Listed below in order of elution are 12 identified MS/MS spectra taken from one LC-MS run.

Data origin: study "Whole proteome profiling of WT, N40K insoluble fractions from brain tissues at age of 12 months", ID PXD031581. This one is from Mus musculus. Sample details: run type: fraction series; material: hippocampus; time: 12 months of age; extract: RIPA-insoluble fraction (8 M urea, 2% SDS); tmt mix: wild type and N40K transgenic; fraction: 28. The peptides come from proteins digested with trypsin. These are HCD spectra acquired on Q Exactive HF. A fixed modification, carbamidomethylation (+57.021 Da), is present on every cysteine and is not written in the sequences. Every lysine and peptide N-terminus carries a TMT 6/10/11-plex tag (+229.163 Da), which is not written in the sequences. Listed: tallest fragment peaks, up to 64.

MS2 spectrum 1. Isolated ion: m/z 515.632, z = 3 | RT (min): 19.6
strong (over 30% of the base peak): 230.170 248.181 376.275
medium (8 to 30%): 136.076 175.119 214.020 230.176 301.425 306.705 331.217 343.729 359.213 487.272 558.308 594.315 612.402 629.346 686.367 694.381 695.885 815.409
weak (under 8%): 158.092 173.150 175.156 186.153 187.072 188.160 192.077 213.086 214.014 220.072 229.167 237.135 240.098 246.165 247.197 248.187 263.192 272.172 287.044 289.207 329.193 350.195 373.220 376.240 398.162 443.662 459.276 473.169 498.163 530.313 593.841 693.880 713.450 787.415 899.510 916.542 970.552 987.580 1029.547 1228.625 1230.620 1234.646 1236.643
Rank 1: EQAAGETPRK (confidence 0.99)
Peak annotations: whole tag = 230.170 | y3-NH3++ = 306.705 | a1 = 331.217 | b1 = 359.213 | y1 = 376.275 | a2 = 459.276 | b2 = 487.272 | a3 = 530.313 | b3 = 558.308 | y9++ = 593.841 | y3-NH3 = 612.402 | b4 = 629.346 | b5 = 686.367 | y4-NH3 = 713.450 | a6 = 787.415 | b6 = 815.409 | y6-NH3 = 899.510 | y6 = 916.542 | y7-NH3 = 970.552 | y7 = 987.580

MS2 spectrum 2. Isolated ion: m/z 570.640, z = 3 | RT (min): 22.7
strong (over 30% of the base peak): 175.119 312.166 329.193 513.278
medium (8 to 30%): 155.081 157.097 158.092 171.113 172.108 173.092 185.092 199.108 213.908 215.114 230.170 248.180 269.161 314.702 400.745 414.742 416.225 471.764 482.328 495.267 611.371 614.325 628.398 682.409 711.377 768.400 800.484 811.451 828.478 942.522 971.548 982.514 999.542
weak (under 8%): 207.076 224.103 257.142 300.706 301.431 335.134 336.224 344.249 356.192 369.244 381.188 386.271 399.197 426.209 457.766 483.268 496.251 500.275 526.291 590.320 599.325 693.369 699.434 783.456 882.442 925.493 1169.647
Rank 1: RLEAENGPTPSPGR (confidence 0.90)
Peak annotations: internal GP = 155.081 | internal PS-CO = 157.097 | y1-NH3 = 158.092 | internal PT-CO = 171.113 | y1 = 175.119 | internal PS = 185.092 | internal PT = 199.108 | y2-NH3 = 215.114 | whole tag = 230.170 | y5++ = 257.142 | y3-NH3 = 312.166 | b3++ = 314.702 | y3 = 329.193 | y7++ = 356.192 | b1 = 386.271 | y4-NH3 = 399.197 | b5++ = 414.742 | y4 = 416.225 | b6++ = 471.764 | b2-NH3 = 482.328 | y5-H2O = 495.267 | y5-NH3 = 496.251 | b7++ = 500.275 | y5 = 513.278 | b9-H2O++ = 590.320 | b9++ = 599.325 | b3-NH3 = 611.371 | y6 = 614.325 | b3 = 628.398 | b4-NH3 = 682.409 | y7-H2O = 693.369 | b4 = 699.434 | y7 = 711.377 | y8 = 768.400 | a5 = 800.484 | b5-NH3 = 811.451 | b5 = 828.478 | y9 = 882.442 | b6-NH3 = 925.493 | b6 = 942.522 | a7 = 971.548 | b7-NH3 = 982.514 | b7 = 999.542

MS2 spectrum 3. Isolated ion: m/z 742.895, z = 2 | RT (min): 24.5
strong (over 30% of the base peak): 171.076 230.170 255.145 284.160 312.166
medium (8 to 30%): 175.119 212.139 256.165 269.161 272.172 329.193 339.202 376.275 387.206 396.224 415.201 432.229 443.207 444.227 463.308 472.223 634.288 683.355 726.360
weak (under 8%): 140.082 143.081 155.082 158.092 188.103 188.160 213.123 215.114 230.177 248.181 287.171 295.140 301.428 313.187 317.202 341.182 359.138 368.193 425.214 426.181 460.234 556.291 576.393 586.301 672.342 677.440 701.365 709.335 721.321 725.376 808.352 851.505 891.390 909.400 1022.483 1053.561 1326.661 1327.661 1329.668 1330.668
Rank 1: SDSDSSTLSK (confidence 0.99)
Peak annotations: whole tag = 230.170 | b1 = 317.202 | y1 = 376.275 | b2 = 432.229 | y2 = 463.308 | y3 = 576.393 | b4 = 634.288 | y4 = 677.440 | b5 = 721.321 | b6 = 808.352 | y6 = 851.505 | b7-H2O = 891.390 | b7 = 909.400 | b8 = 1022.483 | y8 = 1053.561

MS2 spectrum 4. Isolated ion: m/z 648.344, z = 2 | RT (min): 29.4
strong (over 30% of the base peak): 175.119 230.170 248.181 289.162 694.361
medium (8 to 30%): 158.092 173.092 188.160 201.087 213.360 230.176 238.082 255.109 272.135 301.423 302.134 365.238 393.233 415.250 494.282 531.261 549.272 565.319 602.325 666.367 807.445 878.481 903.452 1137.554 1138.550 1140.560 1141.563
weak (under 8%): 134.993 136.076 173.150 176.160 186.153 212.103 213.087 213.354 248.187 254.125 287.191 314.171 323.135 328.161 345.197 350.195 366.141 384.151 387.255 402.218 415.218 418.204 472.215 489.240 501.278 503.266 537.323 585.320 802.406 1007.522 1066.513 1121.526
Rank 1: YTAEIAENR (confidence 0.99)
Peak annotations: imm(Y) = 136.076 | y1-NH3 = 158.092 | internal TA = 173.092 | y1 = 175.119 | internal AE = 201.087 | whole tag = 230.170 | y2-NH3 = 272.135 | y2 = 289.162 | internal TAE = 302.134 | internal AEI = 314.171 | a1 = 365.238 | b1 = 393.233 | internal TAEI = 415.218 | y3 = 418.204 | y4-NH3 = 472.215 | y4 = 489.240 | b2 = 494.282 | a3 = 537.323 | b3 = 565.319 | y5 = 602.325 | a4 = 666.367 | b4 = 694.361 | y7 = 802.406 | b5 = 807.445 | b6 = 878.481 | y8 = 903.452 | b7 = 1007.522

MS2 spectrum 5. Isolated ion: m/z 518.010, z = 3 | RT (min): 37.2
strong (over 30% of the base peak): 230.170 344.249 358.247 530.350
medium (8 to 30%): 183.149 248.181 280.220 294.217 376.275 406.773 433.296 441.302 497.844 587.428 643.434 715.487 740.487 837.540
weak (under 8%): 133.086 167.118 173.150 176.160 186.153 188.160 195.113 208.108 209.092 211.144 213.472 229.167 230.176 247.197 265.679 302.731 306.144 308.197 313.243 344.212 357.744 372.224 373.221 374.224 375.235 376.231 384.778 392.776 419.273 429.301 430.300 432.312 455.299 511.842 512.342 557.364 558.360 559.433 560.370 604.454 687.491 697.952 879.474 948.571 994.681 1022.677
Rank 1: KQPPLPGK (confidence 0.99)
Peak annotations: internal PP-CO = 167.118 | internal PL-CO = 183.149 | internal PP = 195.113 | internal PL = 211.144 | whole tag = 230.170 | y3++ = 265.679 | b1++ = 294.217 | internal PPL = 308.197 | b2++ = 358.247 | y1 = 376.275 | b3++ = 406.773 | y6++ = 419.273 | y2 = 433.296 | b4++ = 455.299 | b5++ = 511.842 | y3-H2O = 512.342 | y3 = 530.350 | a1 = 559.433 | b6++ = 560.370 | b1 = 587.428 | y4 = 643.434 | a2 = 687.491 | b2 = 715.487 | y5 = 740.487 | y6 = 837.540 | y7-NH3 = 948.571 | a5 = 994.681 | b5 = 1022.677

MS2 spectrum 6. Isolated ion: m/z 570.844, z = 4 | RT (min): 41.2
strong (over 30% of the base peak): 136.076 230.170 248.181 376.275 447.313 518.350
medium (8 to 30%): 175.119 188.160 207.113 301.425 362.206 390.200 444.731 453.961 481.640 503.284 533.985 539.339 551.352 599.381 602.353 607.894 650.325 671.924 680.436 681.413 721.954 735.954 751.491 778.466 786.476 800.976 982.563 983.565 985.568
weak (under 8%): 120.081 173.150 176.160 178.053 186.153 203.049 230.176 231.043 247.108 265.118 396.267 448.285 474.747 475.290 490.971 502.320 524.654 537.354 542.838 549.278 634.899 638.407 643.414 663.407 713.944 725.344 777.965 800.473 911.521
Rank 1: RCVKVLAGQEYAAK (confidence 0.99)
Peak annotations: imm(Y) = 136.076 | whole tag = 230.170 | y1 = 376.275 | y2 = 447.313 | b8+++ = 448.285 | b9+++ = 490.971 | y3 = 518.350 | b10+++ = 533.985 | b5-NH3++ = 542.838 | b5++ = 551.352 | b6-NH3++ = 599.381 | b6++ = 607.894 | b7-NH3++ = 634.899 | b7++ = 643.414 | b8-NH3++ = 663.407 | b8++ = 671.924 | y4 = 681.413 | b9++ = 735.954 | b10++ = 800.473

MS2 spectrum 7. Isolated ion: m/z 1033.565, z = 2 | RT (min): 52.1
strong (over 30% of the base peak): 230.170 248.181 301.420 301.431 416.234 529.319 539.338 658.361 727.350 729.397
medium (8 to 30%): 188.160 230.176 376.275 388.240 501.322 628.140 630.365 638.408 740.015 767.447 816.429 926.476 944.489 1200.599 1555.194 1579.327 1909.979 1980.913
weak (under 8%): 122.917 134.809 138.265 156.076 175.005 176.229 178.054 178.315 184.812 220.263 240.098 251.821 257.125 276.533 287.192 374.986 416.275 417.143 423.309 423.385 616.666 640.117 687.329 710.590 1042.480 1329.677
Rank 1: GELEASQQQVEVYK (confidence 0.99)
Peak annotations: whole tag = 230.170 | internal QQ = 257.125 | b1 = 287.192 | y1 = 376.275 | a2 = 388.240 | b2 = 416.234 | a3 = 501.322 | b3 = 529.319 | y2 = 539.338 | a4 = 630.365 | y3 = 638.408 | b4 = 658.361 | b5 = 729.397 | y4 = 767.447 | b6 = 816.429 | b7-H2O = 926.476 | b7 = 944.489 | b9 = 1200.599

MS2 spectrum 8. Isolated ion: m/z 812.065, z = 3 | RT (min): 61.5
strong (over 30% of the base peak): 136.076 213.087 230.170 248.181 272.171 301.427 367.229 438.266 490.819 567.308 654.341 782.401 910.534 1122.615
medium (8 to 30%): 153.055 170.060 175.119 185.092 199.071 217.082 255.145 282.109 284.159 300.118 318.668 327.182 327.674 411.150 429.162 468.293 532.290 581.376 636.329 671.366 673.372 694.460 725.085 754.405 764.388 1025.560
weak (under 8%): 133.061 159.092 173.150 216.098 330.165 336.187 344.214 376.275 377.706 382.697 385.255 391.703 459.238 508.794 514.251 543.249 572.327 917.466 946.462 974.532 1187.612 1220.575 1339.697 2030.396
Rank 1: HAESQYSSEPDSELLM(+15.99)LPR (confidence 0.99)
Peak annotations: imm(Y) = 136.076 | y1 = 175.119 | internal PD-CO = 185.092 | internal ES-H2O = 199.071 | internal PD = 213.087 | internal SQ = 216.098 | internal ES = 217.082 | whole tag = 230.170 | y2-NH3 = 255.145 | y2 = 272.171 | internal PDS-H2O = 282.109 | b3++ = 284.159 | internal PDS = 300.118 | b4-H2O++ = 318.668 | b4++ = 327.674 | internal SEL = 330.165 | b1 = 367.229 | b5-H2O++ = 382.697 | y3 = 385.255 | b5++ = 391.703 | internal SEPD = 429.162 | b2 = 438.266 | y4-CH4SO = 468.293 | y4 = 532.290 | b3 = 567.308 | y5-CH4SO = 581.376 | b4-H2O = 636.329 | b4 = 654.341 | y6-CH4SO = 694.460 | a5 = 754.405 | b5-H2O = 764.388 | b5 = 782.401 | y8-CH4SO = 910.534 | y8 = 974.532 | y9-CH4SO = 1025.560 | y10-CH4SO = 1122.615

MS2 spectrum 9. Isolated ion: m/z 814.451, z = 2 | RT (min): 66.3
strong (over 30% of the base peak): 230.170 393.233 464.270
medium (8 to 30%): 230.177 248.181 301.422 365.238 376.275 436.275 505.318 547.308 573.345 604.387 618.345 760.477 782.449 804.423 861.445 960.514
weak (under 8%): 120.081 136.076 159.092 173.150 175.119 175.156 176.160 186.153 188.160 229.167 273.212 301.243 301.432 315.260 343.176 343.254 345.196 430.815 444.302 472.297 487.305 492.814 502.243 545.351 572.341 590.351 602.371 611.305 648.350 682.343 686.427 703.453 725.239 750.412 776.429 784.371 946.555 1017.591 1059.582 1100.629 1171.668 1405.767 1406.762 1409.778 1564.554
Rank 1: YAM(+15.99)AWGVVEK (confidence 0.99)
Peak annotations: imm(Y) = 136.076 | imm(W) = 159.092 | whole tag = 230.170 | internal WGV = 343.176 | a1 = 365.238 | y1 = 376.275 | b1 = 393.233 | a2 = 436.275 | b2 = 464.270 | y2-H2O = 487.305 | y2 = 505.318 | b3-CH4SO = 547.308 | y3 = 604.387 | b3 = 611.305 | b4-CH4SO = 618.345 | b4 = 682.343 | y4-NH3 = 686.427 | y4 = 703.453 | y5 = 760.477 | precursor-CH4SO++ = 782.449 | b5-CH4SO = 804.423 | b6-CH4SO = 861.445 | y6 = 946.555 | b7-CH4SO = 960.514 | y7 = 1017.591 | b8-CH4SO = 1059.582 | y8-CH4SO = 1100.629 | y9-CH4SO = 1171.668

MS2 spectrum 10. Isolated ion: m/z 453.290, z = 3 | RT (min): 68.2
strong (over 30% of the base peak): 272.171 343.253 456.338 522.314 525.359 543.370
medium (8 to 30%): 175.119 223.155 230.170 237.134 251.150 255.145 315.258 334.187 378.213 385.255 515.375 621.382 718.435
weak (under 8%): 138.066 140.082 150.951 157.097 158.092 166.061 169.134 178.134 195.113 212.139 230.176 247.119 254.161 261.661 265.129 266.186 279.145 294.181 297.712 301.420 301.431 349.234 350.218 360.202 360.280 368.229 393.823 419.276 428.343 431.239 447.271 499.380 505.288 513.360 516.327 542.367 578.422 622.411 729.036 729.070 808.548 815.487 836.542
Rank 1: LISPPVHLPR (confidence 0.99)
Peak annotations: y1-NH3 = 158.092 | y1 = 175.119 | internal PP = 195.113 | internal HL-CO = 223.155 | whole tag = 230.170 | internal VH = 237.134 | internal HL = 251.150 | y2-H2O = 254.161 | y2-NH3 = 255.145 | y4++ = 261.661 | y2 = 272.171 | internal PPV = 294.181 | a1 = 315.258 | internal PVH = 334.187 | b1 = 343.253 | internal VHL = 350.218 | y3-NH3 = 368.229 | y3 = 385.255 | a2 = 428.343 | internal PPVH = 431.239 | internal PVHL = 447.271 | b2 = 456.338 | y4-NH3 = 505.288 | a3 = 515.375 | y4 = 522.314 | b3-H2O = 525.359 | b3 = 543.370 | y5 = 621.382 | b4-H2O = 622.411 | y6 = 718.435 | a6 = 808.548 | y7 = 815.487 | b6 = 836.542

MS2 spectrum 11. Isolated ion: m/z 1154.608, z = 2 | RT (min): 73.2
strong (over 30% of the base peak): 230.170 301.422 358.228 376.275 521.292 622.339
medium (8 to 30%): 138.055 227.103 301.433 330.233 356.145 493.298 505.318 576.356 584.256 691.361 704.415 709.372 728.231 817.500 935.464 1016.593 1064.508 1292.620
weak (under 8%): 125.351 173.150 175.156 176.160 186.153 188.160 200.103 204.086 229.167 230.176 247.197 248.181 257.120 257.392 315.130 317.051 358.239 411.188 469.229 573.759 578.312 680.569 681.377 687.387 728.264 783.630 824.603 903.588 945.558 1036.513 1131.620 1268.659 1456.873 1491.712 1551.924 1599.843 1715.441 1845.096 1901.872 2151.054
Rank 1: QYTSPEEIDAQLQAEK (confidence 0.99)
Peak annotations: internal AQ = 200.103 | internal PE = 227.103 | whole tag = 230.170 | internal DAQ = 315.130 | a1 = 330.233 | internal PEE = 356.145 | b1 = 358.228 | y1 = 376.275 | internal PEEI = 469.229 | a2 = 493.298 | y2 = 505.318 | b2 = 521.292 | y3 = 576.356 | internal PEEID = 584.256 | b3 = 622.339 | a4 = 681.377 | b4-H2O = 691.361 | y4 = 704.415 | b4 = 709.372 | y5 = 817.500 | b6 = 935.464 | y6 = 945.558 | y7 = 1016.593 | a7 = 1036.513 | b7 = 1064.508 | y8 = 1131.620 | b9 = 1292.620 | b11 = 1491.712 | y12 = 1599.843

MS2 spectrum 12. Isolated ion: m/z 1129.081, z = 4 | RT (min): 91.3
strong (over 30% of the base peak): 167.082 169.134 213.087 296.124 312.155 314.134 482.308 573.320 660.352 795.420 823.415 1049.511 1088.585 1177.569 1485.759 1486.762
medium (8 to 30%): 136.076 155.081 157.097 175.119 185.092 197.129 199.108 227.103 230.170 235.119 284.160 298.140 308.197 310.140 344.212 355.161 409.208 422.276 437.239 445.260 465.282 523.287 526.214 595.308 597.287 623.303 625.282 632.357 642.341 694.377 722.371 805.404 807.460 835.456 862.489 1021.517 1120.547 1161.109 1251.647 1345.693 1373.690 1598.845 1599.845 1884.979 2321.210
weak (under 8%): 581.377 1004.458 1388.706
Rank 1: NTQSYPEAGPVPSEPDVPVPPLEGEVLPHYPESGHVPPLR (confidence 0.90)
Peak annotations: imm(Y) = 136.076 | internal GP = 155.081 | internal PS-CO = 157.097 | internal PS-H2O = 167.082 | internal PV-CO = 169.134 | y1 = 175.119 | internal PS = 185.092 | internal PV = 197.129 | internal PE-CO = 199.108 | internal PD = 213.087 | internal PE = 227.103 | whole tag = 230.170 | internal PH = 235.119 | internal VPS = 284.160 | internal PSE-H2O = 296.124 | internal PEA = 298.140 | internal PPL = 308.197 | internal PDV = 312.155 | internal PSE = 314.134 | b1 = 344.212 | internal PEAG = 355.161 | internal PDVP = 409.208 | internal PPLE = 437.239 | b2 = 445.260 | y4-NH3 = 465.282 | y4 = 482.308 | internal PSEPD = 526.214 | b3 = 573.320 | y5 = 581.377 | internal PPLEGE = 623.303 | internal PSEPDV = 625.282 | a4 = 632.357 | b4-H2O = 642.341 | b4 = 660.352 | a5 = 795.420 | b5-H2O = 805.404 | b5 = 823.415 | y8 = 862.489 | a7 = 1021.517 | b7 = 1049.511 | y10 = 1088.585 | b8 = 1120.547 | b9 = 1177.569 | y11 = 1251.647 | a11 = 1345.693 | b11 = 1373.690 | y12 = 1388.706 | y13 = 1485.759 | y13 M+1 = 1486.762 | y14 = 1598.845 | y14 M+1 = 1599.845